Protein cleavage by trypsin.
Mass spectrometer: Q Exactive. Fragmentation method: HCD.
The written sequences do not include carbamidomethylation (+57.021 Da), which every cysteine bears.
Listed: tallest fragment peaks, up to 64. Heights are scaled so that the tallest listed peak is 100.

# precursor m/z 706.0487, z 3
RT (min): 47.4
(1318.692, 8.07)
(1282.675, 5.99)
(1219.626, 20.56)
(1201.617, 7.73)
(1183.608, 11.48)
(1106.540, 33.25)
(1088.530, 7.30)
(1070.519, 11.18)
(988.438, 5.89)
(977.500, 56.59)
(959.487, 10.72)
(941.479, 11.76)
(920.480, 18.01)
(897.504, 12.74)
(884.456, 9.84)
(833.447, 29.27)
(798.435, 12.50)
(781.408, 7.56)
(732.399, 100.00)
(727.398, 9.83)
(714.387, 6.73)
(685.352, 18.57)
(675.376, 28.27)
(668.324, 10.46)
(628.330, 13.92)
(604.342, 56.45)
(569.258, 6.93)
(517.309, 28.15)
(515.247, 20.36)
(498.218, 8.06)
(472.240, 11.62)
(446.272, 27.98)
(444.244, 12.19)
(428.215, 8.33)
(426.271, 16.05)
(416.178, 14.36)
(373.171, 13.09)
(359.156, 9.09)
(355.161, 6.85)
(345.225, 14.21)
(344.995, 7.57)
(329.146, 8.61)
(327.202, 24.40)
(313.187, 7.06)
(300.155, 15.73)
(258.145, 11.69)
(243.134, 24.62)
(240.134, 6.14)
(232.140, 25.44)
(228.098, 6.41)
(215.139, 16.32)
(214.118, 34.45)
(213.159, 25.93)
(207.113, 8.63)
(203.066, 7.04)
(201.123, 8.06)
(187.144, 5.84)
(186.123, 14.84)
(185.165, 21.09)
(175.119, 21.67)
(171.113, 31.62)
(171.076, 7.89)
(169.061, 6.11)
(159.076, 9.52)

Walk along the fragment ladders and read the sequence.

Neutral precursor mass: 2115.124 Da, from m/z 706.0487 at charge 3+.

y series (read from the C-terminus; start 19.018, water plus a proton):
y1 175.119: +156.101 = R
y2 232.140: +57.021 = G
y3 345.225: +113.085 = L/I
y4 446.272: +101.047 = T
y5 517.309: +71.037 = A
y6 604.342: +87.033 = S
y7 675.376: +71.034 = A
y8 732.399: +57.023 = G
y9 833.447: +101.048 = T
y10 920.480: +87.033 = S
y11 977.500: +57.020 = G
y12 1106.540: +129.040 = E
y13 1219.626: +113.086 = L/I
y14 1318.692: +99.066 = V
From the last y ion to the intact peptide (MH+): 797.44 = residues not identified by this step

Starting from a proton (1.007), the b series reads from the N-terminus:
b2 171.113: +170.106 = perhaps A + V, or G + L/I (order unknown)
b3 258.145: +87.032 = S
b4 373.171: +115.026 = D
b5 472.240: +99.069 = V
b7 685.352: +213.112 = perhaps G + R, or N + V (order unknown)
b8 798.435: +113.083 = L/I
b9 897.504: +99.069 = V

These steps get as far as <170.106>SDV<213.112>LVLEGSTGASATLGR, leaving the gaps open. Mass does not tell L from I, so L stands for either.

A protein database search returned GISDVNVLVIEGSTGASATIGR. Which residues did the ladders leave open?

170.106 Da is GI, whose residues add up to 170.106.
213.112 Da is NV, whose residues add up to 213.111.
The whole peptide comes to 2115.117 Da, against 2115.124 measured.

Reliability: almost certain
Peak labels:
ion	m/z
internal TG	159.076
b2	171.113
y1	175.119
internal VL-CO	185.165
internal VN-CO	186.123
internal TI-CO	187.144
internal IS	201.123
internal SD	203.066
internal VL	213.159
internal VN	214.118
internal TI	215.139
y2	232.140
b3-H2O	240.134
internal IE	243.134
b3	258.145
internal IEG	300.155
internal VNV	313.187
internal NVL	327.202
internal DVN	329.146
y3	345.225
b4-H2O	355.161
b4	373.171
internal SDVN	416.178
internal VNVL	426.271
internal DVNV	428.215
a5	444.244
y4	446.272
b5	472.240
y5	517.309
b6-NH3	569.258
y6	604.342
b7-NH3	668.324
y7	675.376
b7	685.352
y8-H2O	714.387
y8	732.399
b8-NH3	781.408
b8	798.435
y9	833.447
b9	897.504
y10	920.480
y11-H2O	959.487
y11	977.500
y12-H2O	1088.530
y12	1106.540
y13-H2O	1201.617
y13	1219.626
y14	1318.692